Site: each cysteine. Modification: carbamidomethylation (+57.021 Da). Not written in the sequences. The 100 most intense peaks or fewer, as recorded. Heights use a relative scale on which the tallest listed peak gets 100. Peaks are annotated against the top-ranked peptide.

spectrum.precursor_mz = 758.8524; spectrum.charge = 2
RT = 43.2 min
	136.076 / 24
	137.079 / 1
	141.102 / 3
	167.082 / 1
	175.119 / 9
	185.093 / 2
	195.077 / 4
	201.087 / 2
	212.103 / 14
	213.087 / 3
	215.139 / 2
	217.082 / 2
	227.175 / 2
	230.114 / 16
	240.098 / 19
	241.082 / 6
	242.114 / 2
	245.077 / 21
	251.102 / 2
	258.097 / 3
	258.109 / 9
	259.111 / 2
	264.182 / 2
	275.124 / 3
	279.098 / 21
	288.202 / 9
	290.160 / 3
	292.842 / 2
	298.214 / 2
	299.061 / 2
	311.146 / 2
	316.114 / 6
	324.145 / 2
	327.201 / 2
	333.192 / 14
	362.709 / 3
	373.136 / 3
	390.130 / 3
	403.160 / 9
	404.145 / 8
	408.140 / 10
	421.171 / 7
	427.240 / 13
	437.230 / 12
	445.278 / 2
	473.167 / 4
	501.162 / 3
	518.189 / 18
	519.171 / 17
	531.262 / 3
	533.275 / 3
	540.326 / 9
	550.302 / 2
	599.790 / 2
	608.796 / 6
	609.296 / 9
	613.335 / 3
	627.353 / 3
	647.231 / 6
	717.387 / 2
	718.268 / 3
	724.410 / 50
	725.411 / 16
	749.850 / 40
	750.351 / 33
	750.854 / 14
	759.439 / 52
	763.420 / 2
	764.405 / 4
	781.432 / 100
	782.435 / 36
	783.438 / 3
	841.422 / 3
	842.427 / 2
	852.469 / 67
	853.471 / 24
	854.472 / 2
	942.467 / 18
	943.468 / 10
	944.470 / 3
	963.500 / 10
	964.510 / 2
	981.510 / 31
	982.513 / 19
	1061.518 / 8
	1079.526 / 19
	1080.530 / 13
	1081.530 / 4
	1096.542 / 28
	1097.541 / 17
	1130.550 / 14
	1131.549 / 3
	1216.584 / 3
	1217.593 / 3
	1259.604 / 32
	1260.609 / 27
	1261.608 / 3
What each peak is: 175.119 is y1, 427.240 is y3, 540.326 is y4, 627.353 is y5, 724.410 is y6, 362.709 is y6^2, 781.432 is y7, 852.469 is y8, 981.510 is y9, 1096.542 is y10, 1259.604 is y11, 258.109 is b2, 421.171 is b3, 311.146 is y2-17, 763.420 is y7-18, 764.405 is y7-17, 963.500 is y9-18, 240.098 is b2-18, 241.082 is b2-17, 403.160 is b3-18, 404.145 is b3-17, 518.189 is b4-18, 519.171 is b4-17, 647.231 is b5-18, 718.268 is b6-18, 230.114 is a2, 749.850 is p-18^2, 167.082 is PS-18 internal, 185.093 is PS internal, 201.087 is EA internal, 217.082 is DE-28 internal, 242.114 is GPS internal, 245.077 is DE internal, 251.102 is YD-28 internal, 279.098 is YD internal, 316.114 is DEA internal, 373.136 is DEAG internal, 390.130 is EYD-18 internal, 408.140 is EYD internal, 550.302 is PSIVH(ox) internal, 136.076 is immonium Y, 137.079 is immonium Y M+1, 259.111 is b2 M+1, 725.411 is y6 M+1, 750.351 is p-18^2 M+1, 750.854 is p-18^2 M+2, 782.435 is y7 M+1, 783.438 is y7 M+2, 853.471 is y8 M+1, 854.472 is y8 M+2, 964.510 is y9-18 M+1, 982.513 is y9 M+1, 1097.541 is y10 M+1, 1260.609 is y11 M+1, 1261.608 is y11 M+2
Hits:
- QEYDEAGPSIVH(ox)R	likely, 75%
- other	long shot, 25%
Precursor neutral mass: 1515.690 Da

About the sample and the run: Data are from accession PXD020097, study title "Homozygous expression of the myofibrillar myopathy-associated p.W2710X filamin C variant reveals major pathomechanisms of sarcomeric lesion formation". Organism: Mus musculus. Conditions of this sample: material: soleus muscle fiber sarcoplasm, laser-microdissected; extract: tryptic digest. Enzymatic digestion was performed using trypsin. MS instrument: Q Exactive.